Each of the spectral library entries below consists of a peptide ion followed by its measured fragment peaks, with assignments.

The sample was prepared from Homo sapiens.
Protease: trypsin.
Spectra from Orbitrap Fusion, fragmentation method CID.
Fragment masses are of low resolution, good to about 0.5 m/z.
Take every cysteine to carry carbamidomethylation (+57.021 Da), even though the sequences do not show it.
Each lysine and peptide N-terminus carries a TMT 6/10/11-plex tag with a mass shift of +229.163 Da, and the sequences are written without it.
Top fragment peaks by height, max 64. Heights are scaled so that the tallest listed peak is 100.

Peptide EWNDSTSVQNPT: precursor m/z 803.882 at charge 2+
243.1[2];
313.2[4] y3-H2O;
314.1[2];
331.2[14] y3 or a1;
359.2[2] b1;
424.2[2];
429.3[3];
441.2[5] y4-H2O;
442.2[4];
459.3[15] y4;
460.3[2] y4 isotope;
507.3[5];
545.3[3] b2;
558.3[4] y5;
565.9[13];
574.9[3];
600.6[2];
627.3[2] y6-H2O;
628.3[3] y6-NH3;
638.6[5];
645.3[10] y6;
646.3[2] y6 isotope;
659.3[4] b3;
673.3[2];
678.0[7];
687.3[26];
695.9[44];
735.7[5];
744.4[12];
746.8[15];
750.7[6];
760.7[3];
764.0[2];
767.9[4];
771.4[5];
772.4[3];
774.3[7] b4;
776.9[7];
777.8[4];
780.8[2];
782.5[3];
783.5[2];
786.4[59];
791.3[2];
792.1[2];
794.9[17] precursor-H2O^2;
861.4[9] b5;
948.3[2] y9;
962.5[28] b6;
1031.1[4];
1049.3[13] b7;
1130.2[4];
1131.2[2];
1148.2[46] b8;
1149.2[14] b8 isotope;
1276.3[43] b9;
1277.4[14] b9 isotope;
1372.5[2];
1373.5[22] b10-NH3;
1374.6[4] b10-NH3 isotope;
1390.0[4];
1390.6[100] b10;
1391.6[26] b10 isotope;
1393.1[2]
Posterior probability: 99%